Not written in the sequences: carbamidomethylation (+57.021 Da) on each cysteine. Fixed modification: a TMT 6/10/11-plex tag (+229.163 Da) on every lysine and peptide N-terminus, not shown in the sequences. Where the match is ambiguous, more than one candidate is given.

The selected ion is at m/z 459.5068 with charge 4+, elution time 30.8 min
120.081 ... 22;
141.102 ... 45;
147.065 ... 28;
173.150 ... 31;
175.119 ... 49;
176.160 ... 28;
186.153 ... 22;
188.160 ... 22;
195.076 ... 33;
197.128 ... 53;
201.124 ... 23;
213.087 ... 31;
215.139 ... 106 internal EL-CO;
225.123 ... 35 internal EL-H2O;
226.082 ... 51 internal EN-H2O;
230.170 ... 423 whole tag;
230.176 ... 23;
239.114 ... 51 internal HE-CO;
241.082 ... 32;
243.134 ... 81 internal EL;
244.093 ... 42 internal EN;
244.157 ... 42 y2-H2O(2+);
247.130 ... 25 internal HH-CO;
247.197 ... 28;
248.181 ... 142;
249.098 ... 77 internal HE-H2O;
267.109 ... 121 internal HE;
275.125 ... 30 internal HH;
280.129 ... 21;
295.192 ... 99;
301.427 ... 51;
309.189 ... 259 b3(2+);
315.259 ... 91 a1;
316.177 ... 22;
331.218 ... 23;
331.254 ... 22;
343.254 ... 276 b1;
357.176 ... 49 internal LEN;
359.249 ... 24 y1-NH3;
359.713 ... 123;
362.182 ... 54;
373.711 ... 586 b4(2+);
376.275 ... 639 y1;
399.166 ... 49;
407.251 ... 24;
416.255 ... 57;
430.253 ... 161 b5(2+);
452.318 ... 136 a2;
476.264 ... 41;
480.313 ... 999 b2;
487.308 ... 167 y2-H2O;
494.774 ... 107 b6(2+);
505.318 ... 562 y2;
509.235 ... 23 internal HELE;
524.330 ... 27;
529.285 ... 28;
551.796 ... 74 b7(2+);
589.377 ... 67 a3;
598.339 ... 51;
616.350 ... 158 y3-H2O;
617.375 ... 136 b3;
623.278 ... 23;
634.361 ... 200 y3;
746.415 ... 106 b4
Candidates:
#1 LHHELENVEEK (confidence 99%)
Mods: only the fixed ones | Formula: C75[13C]8H133N19[15N]2O25 | Theoretical neutral mass: 1833.9991 Da | Error: -0.5 ppm | Explained intensity: 82% | Backbone bonds with an ion: 10 of 10 | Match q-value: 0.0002 | Source protein: Microtubule cross-linking factor 3 (Mtcl3, Q6NZL0) | Protein's organism: Mus musculus | Observed mass: 1833.998 Da

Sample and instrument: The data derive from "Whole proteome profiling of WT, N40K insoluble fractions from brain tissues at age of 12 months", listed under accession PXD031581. Species: Mus musculus. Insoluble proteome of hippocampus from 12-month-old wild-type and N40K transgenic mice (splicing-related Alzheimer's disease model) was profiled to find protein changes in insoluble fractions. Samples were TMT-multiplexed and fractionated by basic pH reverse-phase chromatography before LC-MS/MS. Experimental condition: run type: fraction series; material: hippocampus; time: 12 months of age; extract: RIPA-insoluble fraction (8 M urea, 2% SDS); tmt mix: wild type and N40K transgenic; fraction: 30. Protease for the digest: trypsin. Recorded with HCD fragmentation (instrument: Q Exactive HF).